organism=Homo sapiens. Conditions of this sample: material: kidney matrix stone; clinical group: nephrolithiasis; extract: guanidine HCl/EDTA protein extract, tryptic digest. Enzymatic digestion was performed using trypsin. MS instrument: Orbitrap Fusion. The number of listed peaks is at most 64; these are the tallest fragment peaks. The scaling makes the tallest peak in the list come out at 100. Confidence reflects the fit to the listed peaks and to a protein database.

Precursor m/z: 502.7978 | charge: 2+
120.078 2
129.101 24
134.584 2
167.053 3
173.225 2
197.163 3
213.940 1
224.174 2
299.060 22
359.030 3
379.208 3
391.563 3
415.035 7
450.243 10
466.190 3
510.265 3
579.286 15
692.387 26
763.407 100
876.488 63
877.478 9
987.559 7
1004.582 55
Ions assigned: 763.407 is y7; 876.488 is y8; 1004.582 is precursor; 579.286 is y5; 450.243 is y4; 379.208 is y3; 120.078 is Imm-F; 224.174 is b2-H2O
Candidate: KLAIEAGFR
Reliability: 0.99
Modifications: none; Chemical formula: C46H77N13O12; Precursor error: -0.4 ppm; Explained intensity: 68%; Bond coverage: 5 of 8; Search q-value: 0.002; Neutral mass: 1003.581 Da; Peptide ends: one end was not made by the enzyme; Order taken from the database: A3-I4, G7-R9